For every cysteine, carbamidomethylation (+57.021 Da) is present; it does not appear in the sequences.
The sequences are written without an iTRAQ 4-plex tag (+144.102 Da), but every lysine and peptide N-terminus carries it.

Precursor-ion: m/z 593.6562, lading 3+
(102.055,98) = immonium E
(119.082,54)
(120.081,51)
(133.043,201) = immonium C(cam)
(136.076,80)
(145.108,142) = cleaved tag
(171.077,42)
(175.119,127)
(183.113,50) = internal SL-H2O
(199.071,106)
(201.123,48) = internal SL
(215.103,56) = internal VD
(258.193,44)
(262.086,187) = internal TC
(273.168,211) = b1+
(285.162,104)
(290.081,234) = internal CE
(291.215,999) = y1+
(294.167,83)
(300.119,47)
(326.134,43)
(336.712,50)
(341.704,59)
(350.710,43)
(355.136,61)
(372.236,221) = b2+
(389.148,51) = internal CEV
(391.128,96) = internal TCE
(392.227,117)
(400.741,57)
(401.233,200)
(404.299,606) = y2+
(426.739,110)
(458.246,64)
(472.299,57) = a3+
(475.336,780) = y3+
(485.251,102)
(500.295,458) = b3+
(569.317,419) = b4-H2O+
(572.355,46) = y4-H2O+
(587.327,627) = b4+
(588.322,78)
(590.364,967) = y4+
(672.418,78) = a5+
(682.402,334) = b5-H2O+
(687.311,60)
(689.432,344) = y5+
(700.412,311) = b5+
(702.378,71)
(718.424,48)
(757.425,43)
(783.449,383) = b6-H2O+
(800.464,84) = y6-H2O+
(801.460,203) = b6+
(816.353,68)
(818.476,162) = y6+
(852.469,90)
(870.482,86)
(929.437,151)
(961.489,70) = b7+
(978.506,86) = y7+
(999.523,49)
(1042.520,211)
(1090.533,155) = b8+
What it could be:
* QVQSLTCEVDALK (confidence 0.99)
Mods: only the fixed ones; Monoisotopic mass: 1777.9488 Da; Error: -1.1 ppm; Intensity explained: 77%

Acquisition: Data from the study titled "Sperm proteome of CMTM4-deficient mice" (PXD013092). The sample is from Mus musculus. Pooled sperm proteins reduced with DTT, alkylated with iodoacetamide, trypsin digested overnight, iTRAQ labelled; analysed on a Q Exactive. Proteins were subjected to digestion with trypsin. The instrument used was Q Exactive.